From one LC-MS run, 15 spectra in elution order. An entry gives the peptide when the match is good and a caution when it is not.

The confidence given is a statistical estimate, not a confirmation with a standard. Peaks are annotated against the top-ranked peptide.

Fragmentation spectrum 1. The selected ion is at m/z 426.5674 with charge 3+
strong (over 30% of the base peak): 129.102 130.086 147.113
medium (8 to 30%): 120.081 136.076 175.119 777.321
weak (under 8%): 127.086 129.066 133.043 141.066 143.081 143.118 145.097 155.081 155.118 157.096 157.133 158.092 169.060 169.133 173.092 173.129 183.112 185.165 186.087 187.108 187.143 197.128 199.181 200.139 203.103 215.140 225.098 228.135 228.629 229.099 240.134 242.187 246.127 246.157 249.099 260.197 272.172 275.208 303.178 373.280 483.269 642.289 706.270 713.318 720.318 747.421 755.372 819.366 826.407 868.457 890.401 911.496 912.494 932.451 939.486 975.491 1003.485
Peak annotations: [(147.11, "y1 +K"), (260.20, "y2 +L"), (373.28, "y3 +L"), (187.14, "y3^2"), (200.14, "b2 +KA"), (129.10, "y1-H2O"), (130.09, "y1-NH3"), (242.19, "y2-H2O"), (183.11, "b2-NH3"), (240.13, "b3-NH3"), (120.08, "b3-H2O^2")]
Likeliest peptide: KAGM[+15.9949]TREDLLK (confidence 90%)
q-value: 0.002

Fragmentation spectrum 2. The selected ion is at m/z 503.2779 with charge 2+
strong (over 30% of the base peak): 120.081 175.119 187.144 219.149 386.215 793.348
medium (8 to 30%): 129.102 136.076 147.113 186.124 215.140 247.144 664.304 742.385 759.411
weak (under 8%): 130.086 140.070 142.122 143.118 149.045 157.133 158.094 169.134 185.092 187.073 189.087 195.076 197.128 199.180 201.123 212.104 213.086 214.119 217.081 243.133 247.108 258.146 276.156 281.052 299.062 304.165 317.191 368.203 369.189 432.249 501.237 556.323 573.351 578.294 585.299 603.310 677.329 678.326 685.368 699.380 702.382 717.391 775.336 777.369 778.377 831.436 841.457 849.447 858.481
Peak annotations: [(175.12, "y1 +R"), (573.35, "y4 +EIR"), (702.38, "y5 +E"), (759.41, "y6 +G"), (858.48, "y7 +V"), (247.14, "b2 +FV"), (304.17, "b3 +G"), (831.44, "b7"), (158.09, "y1-NH3"), (556.32, "y4-NH3"), (685.37, "y5-NH3"), (742.39, "y6-NH3"), (841.46, "y7-NH3"), (219.15, "a2"), (120.08, "F immonium")]
Likeliest peptide: FVGEEIRR (confidence 99%)
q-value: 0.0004

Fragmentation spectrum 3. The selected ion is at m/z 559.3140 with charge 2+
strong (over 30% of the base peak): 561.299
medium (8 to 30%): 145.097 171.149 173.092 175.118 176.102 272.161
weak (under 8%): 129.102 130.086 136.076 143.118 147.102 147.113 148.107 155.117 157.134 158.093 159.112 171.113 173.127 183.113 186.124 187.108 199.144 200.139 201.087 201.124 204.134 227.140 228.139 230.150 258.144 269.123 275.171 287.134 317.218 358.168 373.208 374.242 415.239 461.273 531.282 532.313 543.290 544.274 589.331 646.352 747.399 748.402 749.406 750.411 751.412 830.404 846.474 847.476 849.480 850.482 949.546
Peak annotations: [(147.11, "y1 +K"), (204.13, "y2 +G"), (317.22, "y3 +I"), (374.24, "y4 +G"), (461.27, "y5 +S"), (532.31, "y6 +A"), (589.33, "y7 +G"), (646.35, "y8 +G"), (747.40, "y9 +T"), (846.47, "y10 +V"), (173.09, "b2 +TA"), (272.16, "b3 +V"), (129.10, "y1-H2O"), (130.09, "y1-NH3"), (186.12, "y2-H2O"), (187.11, "y2-NH3"), (258.14, "y6-NH3^2"), (145.10, "a2"), (287.13, "TGGA internal")]
Likeliest peptide: TAVVTGGASGIGK (confidence 99%)
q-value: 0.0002

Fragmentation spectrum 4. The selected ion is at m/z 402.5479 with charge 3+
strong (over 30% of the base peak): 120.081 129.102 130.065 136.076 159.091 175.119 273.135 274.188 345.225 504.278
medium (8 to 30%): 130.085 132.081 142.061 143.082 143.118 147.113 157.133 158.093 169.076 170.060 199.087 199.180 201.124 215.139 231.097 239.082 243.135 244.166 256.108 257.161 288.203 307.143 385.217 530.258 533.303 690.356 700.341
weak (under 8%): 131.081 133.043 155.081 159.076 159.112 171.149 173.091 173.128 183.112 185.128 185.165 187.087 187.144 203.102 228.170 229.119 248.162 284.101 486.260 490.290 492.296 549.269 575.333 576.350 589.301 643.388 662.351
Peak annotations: [(175.12, "y1 +R"), (288.20, "y2 +I"), (345.23, "y3 +G"), (492.30, "y4 +F"), (228.17, "b2 +KV"), (486.26, "b4 +EE"), (158.09, "y1-NH3"), (120.08, "F immonium")]
Likeliest peptide: KVEENNFGIR (confidence 99%)
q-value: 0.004

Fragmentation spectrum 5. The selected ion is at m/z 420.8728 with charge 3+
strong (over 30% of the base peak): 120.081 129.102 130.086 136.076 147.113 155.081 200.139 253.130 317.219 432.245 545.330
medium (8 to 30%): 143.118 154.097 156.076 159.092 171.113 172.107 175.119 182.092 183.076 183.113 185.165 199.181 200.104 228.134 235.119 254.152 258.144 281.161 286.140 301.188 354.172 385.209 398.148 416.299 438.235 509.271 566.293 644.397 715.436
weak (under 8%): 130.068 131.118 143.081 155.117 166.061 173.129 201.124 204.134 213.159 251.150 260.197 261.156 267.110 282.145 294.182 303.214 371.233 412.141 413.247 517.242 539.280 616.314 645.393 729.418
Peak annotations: [(147.11, "y1 +K"), (294.18, "y2 +F"), (438.24, "y4 +GS"), (539.28, "y5 +T"), (398.15, "b3 +MEH"), (129.10, "y1-H2O"), (130.09, "y1-NH3"), (120.08, "F immonium")]
Likeliest peptide: MEHLNPTGSFK (confidence 98%)
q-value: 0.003

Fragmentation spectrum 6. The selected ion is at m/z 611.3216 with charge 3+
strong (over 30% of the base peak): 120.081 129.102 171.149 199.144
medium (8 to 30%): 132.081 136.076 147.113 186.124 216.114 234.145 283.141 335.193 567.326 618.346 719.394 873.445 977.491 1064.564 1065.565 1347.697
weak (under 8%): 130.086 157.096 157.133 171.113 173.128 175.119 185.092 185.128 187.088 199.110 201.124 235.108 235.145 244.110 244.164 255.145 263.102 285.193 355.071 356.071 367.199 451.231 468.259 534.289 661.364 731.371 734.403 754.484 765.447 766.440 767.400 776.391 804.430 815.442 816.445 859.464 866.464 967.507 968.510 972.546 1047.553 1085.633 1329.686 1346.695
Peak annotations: [(175.12, "y1 +R"), (731.37, "y6"), (859.46, "y7 +K"), (972.55, "y8 +I"), (1085.63, "y9 +I"), (263.10, "b2 +FD"), (255.15, "y2-NH3"), (235.11, "a2"), (120.08, "F immonium")]
Likeliest peptide: FDENAAVIIKDDKTPR (confidence 90%)
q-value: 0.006

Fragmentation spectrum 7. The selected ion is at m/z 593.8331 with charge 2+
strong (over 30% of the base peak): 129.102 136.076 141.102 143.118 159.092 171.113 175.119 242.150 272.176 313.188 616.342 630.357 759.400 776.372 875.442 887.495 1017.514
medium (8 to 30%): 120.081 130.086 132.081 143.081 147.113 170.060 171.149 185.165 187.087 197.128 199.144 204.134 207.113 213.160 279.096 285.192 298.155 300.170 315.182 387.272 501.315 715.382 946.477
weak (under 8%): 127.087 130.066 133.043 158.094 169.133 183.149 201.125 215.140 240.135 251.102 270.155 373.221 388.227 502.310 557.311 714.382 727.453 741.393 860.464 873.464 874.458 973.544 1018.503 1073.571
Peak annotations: [(175.12, "y1 +R"), (388.23, "y3 +NV"), (501.32, "y4 +I"), (630.36, "y5 +E"), (759.40, "y6 +E"), (887.50, "y7 +K"), (1073.57, "y8 +W"), (300.17, "b2 +LW"), (557.31, "b4 +KE"), (158.09, "y1-NH3"), (741.39, "y6-H2O"), (270.16, "b4-H2O^2"), (272.18, "a2"), (159.09, "W immonium")]
Likeliest peptide: LWKEEINVR (confidence 99%)
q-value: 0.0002

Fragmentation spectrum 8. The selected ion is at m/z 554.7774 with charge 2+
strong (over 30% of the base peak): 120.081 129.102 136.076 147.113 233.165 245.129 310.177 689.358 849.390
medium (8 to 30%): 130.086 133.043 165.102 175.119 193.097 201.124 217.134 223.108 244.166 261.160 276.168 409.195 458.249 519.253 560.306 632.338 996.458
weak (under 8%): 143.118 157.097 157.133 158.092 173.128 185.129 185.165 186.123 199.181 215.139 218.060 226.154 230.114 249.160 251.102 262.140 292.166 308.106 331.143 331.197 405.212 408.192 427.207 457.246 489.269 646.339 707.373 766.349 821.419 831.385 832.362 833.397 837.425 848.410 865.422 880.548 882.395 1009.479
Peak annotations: [(147.11, "y1 +K"), (244.17, "y2 +P"), (331.20, "y3 +S"), (489.27, "y5 +SA"), (560.31, "y6 +A"), (707.37, "y7 +F"), (821.42, "y8 +N"), (1009.48, "y10 +GM"), (157.10, "b2 +VG"), (130.09, "y1-NH3"), (226.15, "y2-H2O"), (689.36, "y7-H2O"), (129.10, "a2"), (230.11, "ASA internal"), (120.08, "F immonium")]
Likeliest peptide: VGMNFASASPK (confidence 99%)
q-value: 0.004

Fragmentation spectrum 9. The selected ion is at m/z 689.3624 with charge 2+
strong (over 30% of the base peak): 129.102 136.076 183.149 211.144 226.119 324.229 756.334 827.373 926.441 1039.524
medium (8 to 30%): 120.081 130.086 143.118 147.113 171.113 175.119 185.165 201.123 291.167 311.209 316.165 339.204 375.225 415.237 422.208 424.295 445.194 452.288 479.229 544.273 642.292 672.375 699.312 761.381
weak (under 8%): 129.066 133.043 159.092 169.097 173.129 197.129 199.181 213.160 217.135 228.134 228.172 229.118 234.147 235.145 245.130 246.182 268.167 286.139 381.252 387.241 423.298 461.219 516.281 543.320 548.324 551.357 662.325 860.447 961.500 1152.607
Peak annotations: [(147.11, "y1 +K"), (234.15, "y2 +S"), (291.17, "y3 +G"), (422.21, "y4 +M"), (479.23, "y5 +G"), (642.29, "y6 +Y"), (699.31, "y7 +G"), (756.33, "y8 +G"), (827.37, "y9 +A"), (926.44, "y10 +V"), (1039.52, "y11 +I"), (1152.61, "y12 +I"), (129.07, "b2 +GA"), (226.12, "b3 +P"), (339.20, "b4 +I"), (452.29, "b5 +I"), (551.36, "b6 +V"), (129.10, "y1-H2O"), (130.09, "y1-NH3"), (461.22, "y5-H2O"), (311.21, "a4"), (424.30, "a5"), (143.12, "VA-CO internal"), (169.10, "AP internal"), (171.11, "VA internal"), (183.15, "PI-CO internal"), (185.17, "IV-CO internal"), (211.14, "PI internal"), (213.16, "IV internal"), (228.13, "VAG internal"), (324.23, "PII internal"), (423.30, "PIIV internal"), (136.08, "Y immonium")]
Likeliest peptide: GAPIIVAGGYGMGSK (confidence 65%); alternatively GAPIVIAGGYGMGSK (confidence 10%)

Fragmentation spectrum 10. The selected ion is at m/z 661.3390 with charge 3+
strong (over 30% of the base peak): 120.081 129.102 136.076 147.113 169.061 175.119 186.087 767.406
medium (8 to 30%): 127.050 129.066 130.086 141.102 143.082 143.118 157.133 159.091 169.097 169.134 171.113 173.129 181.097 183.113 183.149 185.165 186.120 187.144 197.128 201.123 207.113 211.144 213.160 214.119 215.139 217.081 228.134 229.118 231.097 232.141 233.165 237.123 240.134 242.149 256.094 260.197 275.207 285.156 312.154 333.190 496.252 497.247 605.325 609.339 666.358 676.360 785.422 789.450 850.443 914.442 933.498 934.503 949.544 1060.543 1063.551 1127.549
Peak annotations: [(175.12, "y1 +R"), (232.14, "y2 +G"), (333.19, "y3 +T"), (496.25, "y4 +Y"), (609.34, "y5 +I"), (666.36, "y6 +G"), (767.41, "y7 +T"), (914.44, "y8 +M[+15.9949]"), (1127.55, "y10 +NV"), (186.09, "b2 +GQ"), (285.16, "b3 +V"), (850.44, "y8-CH4SO"), (1063.55, "y10-CH4SO"), (169.06, "b2-NH3"), (228.13, "GAV internal"), (242.15, "LGA internal"), (136.08, "Y immonium")]
Likeliest peptide: GQVTELGAVNVM[+15.9949]TGIYTGR (confidence 99%)
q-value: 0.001

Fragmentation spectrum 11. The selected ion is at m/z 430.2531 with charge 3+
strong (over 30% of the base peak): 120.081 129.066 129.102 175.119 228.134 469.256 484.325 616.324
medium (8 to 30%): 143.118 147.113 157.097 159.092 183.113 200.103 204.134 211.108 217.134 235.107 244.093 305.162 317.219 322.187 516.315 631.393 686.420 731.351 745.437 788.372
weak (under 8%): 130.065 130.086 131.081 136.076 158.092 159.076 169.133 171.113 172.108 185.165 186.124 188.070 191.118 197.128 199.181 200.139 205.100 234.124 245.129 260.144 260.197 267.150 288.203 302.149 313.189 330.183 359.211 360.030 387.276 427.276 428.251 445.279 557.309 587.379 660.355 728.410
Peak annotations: [(147.11, "y1 +K"), (204.13, "y2 +G"), (317.22, "y3 +I"), (445.28, "y4 +Q"), (516.32, "y5 +A"), (686.42, "y7 +GI"), (260.14, "b2 +MK"), (359.21, "b3 +V"), (660.36, "b6 +PFG"), (129.10, "y1-H2O"), (130.09, "y1-NH3"), (186.12, "y2-H2O"), (428.25, "y4-NH3"), (302.15, "PFG internal"), (313.19, "IAQ internal"), (120.08, "F immonium")]
Likeliest peptide: MKVPFGIAQIGK (confidence 99%)
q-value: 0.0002

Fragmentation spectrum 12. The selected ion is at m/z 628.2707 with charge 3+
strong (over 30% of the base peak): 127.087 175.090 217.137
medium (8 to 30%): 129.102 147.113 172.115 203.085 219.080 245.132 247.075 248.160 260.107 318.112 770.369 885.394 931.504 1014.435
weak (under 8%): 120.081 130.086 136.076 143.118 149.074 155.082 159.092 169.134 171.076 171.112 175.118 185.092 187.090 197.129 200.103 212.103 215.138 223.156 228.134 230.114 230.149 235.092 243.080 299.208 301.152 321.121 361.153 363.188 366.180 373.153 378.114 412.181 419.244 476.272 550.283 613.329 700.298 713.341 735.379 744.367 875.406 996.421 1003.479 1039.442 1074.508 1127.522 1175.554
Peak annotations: [(147.11, "y1 +K"), (248.16, "y2 +T"), (363.19, "y3 +D"), (476.27, "y4 +I"), (613.33, "y5 +H"), (744.37, "y6 +M"), (875.41, "y7 +M"), (1003.48, "y8 +Q"), (1074.51, "y9 +A"), (1175.55, "y10 +T"), (203.09, "b2 +AM"), (318.11, "b3 +D"), (129.10, "y1-H2O"), (130.09, "y1-NH3"), (230.15, "y2-H2O"), (175.09, "a2"), (301.15, "QTA internal"), (361.15, "MQT internal"), (366.18, "HID internal"), (378.11, "MDM internal")]
Likeliest peptide: AMDMMQTAQMMHIDTK (confidence 99%)
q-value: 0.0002

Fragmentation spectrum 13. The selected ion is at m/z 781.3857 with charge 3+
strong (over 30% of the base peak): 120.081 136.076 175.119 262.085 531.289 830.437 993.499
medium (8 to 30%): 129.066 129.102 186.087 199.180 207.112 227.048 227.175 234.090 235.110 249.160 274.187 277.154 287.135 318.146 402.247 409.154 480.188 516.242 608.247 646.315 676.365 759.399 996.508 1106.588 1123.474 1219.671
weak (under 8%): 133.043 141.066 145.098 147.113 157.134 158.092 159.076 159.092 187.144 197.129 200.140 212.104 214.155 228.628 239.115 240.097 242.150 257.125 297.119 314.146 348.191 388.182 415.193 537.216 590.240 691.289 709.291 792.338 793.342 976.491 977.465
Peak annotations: [(175.12, "y1 +R"), (274.19, "y2 +V"), (402.25, "y3 +Q"), (531.29, "y4 +E"), (646.32, "y5 +D"), (759.40, "y6 +L"), (830.44, "y7 +A"), (993.50, "y8 +Y"), (1106.59, "y9 +L"), (1219.67, "y10 +L"), (262.09, "b2 +TC[+57.0215]"), (409.15, "b3 +F"), (480.19, "b4 +A"), (537.22, "b5 +G"), (608.25, "b6 +A"), (709.29, "b7 +T"), (1123.47, "b11"), (158.09, "y1-NH3"), (590.24, "b6-H2O"), (691.29, "b7-H2O"), (792.34, "b8-H2O"), (234.09, "a2"), (129.07, "AG internal"), (141.07, "TG-H2O internal"), (159.08, "TG internal"), (186.09, "GQ internal"), (199.18, "LL-CO internal"), (207.11, "YA-CO internal"), (214.16, "QL-CO internal"), (227.18, "LL internal"), (235.11, "YA internal"), (242.15, "QL internal"), (249.16, "LY-CO internal"), (257.13, "QQ internal"), (277.15, "LY internal"), (287.14, "TGQ internal"), (314.15, "GQQ internal"), (348.19, "LYA internal"), (388.18, "TTGQ internal"), (415.19, "TGQQ internal"), (120.08, "F immonium"), (133.04, "C(cam) immonium"), (136.08, "Y immonium")]
Likeliest peptide: TC[+57.0215]FAGATTGQQLLYALDEQVR (confidence 99%)
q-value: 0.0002

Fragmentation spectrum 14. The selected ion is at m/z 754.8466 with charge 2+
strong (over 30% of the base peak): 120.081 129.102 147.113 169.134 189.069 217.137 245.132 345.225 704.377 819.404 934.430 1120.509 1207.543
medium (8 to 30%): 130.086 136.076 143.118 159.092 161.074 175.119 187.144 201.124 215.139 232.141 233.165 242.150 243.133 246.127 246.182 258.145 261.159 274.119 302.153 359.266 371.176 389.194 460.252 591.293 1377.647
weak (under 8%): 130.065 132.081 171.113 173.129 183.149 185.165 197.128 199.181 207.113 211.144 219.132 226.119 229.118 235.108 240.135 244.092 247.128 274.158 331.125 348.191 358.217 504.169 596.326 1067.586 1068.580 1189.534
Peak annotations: [(175.12, "y1 +R"), (232.14, "y2 +G"), (345.23, "y3 +L"), (460.25, "y4 +D"), (591.29, "y5 +M"), (704.38, "y6 +L"), (819.40, "y7 +D"), (934.43, "y8 +D"), (1120.51, "y9 +W"), (1207.54, "y10 +S"), (1377.65, "y12 +GI"), (189.07, "b2 +MG"), (302.15, "b3 +I"), (1189.53, "y10-H2O"), (371.18, "b4-H2O"), (161.07, "a2"), (274.16, "a3"), (143.12, "GI-CO internal"), (171.11, "GI internal"), (173.13, "IS-CO internal"), (201.12, "IS internal"), (217.14, "LM-CO internal"), (229.12, "DL internal"), (240.14, "GIS-H2O internal"), (245.13, "LM internal"), (258.15, "GIS internal"), (274.12, "SW internal"), (159.09, "W immonium")]
Likeliest peptide: MGISWDDLMDLGR (confidence 99%)
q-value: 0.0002

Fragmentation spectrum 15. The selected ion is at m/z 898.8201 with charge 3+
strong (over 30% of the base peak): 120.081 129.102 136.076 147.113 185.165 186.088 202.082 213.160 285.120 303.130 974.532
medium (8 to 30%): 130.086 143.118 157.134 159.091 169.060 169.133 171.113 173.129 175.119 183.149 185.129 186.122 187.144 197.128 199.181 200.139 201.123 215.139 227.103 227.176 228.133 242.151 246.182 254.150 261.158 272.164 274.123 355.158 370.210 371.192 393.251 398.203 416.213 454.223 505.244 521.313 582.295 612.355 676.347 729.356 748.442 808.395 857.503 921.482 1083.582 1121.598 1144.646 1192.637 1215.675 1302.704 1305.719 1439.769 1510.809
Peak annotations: [(147.11, "y1 +K"), (246.18, "y2 +V"), (393.25, "y3 +F"), (197.13, "y3^2"), (521.31, "y4 +Q"), (261.16, "y4^2"), (748.44, "y7 +GAV"), (974.53, "y9 +PE"), (1144.65, "y11 +GI"), (1215.68, "y12 +A"), (1302.70, "y13 +S"), (1439.77, "y14 +H"), (1510.81, "y15 +A"), (1083.58, "y22^2"), (202.08, "b2 +SN"), (303.13, "b3 +T"), (416.21, "b4 +I"), (129.10, "y1-H2O"), (130.09, "y1-NH3"), (285.12, "b3-H2O"), (398.20, "b4-H2O"), (143.12, "GI-CO internal"), (157.13, "LA-CO internal"), (171.11, "GI internal"), (173.13, "SI-CO internal"), (185.13, "LA internal"), (187.14, "TI-CO internal"), (199.18, "IL-CO internal"), (200.14, "VQ-CO internal"), (201.12, "SI internal"), (215.14, "TI internal"), (227.10, "PE internal"), (227.18, "IL internal"), (228.13, "VQ internal"), (242.15, "AGI internal"), (120.08, "F immonium")]
Likeliest peptide: SNTILASILAEAAHSAGIPEGAVQFVK (confidence 99%)
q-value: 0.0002

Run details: Enzyme: trypsin. These are HCD spectra acquired on Q Exactive HF.